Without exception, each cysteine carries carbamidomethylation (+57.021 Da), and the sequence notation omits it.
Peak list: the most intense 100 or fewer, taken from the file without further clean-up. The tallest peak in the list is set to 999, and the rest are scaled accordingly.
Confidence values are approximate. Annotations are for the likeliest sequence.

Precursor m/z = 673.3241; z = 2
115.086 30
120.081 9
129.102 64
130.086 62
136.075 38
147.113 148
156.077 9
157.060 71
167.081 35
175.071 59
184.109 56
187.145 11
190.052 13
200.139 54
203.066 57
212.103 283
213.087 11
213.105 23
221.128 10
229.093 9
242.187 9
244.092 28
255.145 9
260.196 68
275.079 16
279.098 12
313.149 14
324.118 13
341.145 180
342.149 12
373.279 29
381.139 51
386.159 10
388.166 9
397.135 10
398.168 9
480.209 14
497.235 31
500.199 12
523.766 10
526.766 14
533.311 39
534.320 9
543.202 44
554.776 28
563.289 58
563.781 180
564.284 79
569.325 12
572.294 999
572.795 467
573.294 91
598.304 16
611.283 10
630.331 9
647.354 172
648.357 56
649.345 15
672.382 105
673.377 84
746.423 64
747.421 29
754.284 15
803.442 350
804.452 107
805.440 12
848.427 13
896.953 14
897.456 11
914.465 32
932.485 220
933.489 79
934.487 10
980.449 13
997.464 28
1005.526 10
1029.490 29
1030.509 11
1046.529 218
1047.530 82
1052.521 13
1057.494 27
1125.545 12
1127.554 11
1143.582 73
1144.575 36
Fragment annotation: 147.11 y1 +K, 260.20 y2 +L, 373.28 y3 +L, 533.31 y4 +C, 647.35 y5 +N, 746.42 y6 +V, 803.44 y7 +G, 932.49 y8 +E, 1046.53 y9 +N, 523.77 y9(2+), 1143.58 y10 +P, 572.29 y10(2+), 203.07 b2 +SD, 543.20 b5 +PNE, 129.10 y1-18, 130.09 y1-17, 242.19 y2-18, 630.33 y5-17, 563.29 y10-18(2+), 563.78 y10-17(2+), 397.14 b4-17, 175.07 a2, 184.11 internal-PN-28, 212.10 internal-PN, 213.09 internal-DP, 244.09 internal-NE, 275.08 internal-NC, 341.15 internal-PNE, 388.17 internal-NCL, 398.17 internal-PNEG, 497.24 internal-PNEGV, 213.11 internal-PN isotope, 342.15 internal-PNE isotope, 534.32 y4 isotope, 564.28 y10-17(2+) isotope, 572.80 y10(2+) isotope, 573.29 y10(2+) 2nd isotope, 648.36 y5 isotope, 747.42 y6 isotope, 804.45 y7 isotope, 933.49 y8 isotope, 934.49 y8 2nd isotope, 1047.53 y9 isotope, 1144.58 y10 isotope
Peptide call: SDPNEGVNCLLK - high
Modified residues: only the fixed ones
Precursor mass error: -0.5 ppm
Share of listed intensity explained: 83%
Bond coverage: 10 of 11
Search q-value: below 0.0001
Source protein: Alpha-soluble NSF attachment protein (NEZAVI_LOCUS11401, A0A9P0HHJ4)
Location: 94-105
Protein's organism: Nezara viridula
Measured neutral mass: 1344.634 Da

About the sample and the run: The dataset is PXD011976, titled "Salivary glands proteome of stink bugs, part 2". This sample is of Nezara viridula origin. Digestion protease: trypsin. Which instrument? Q Exactive Plus.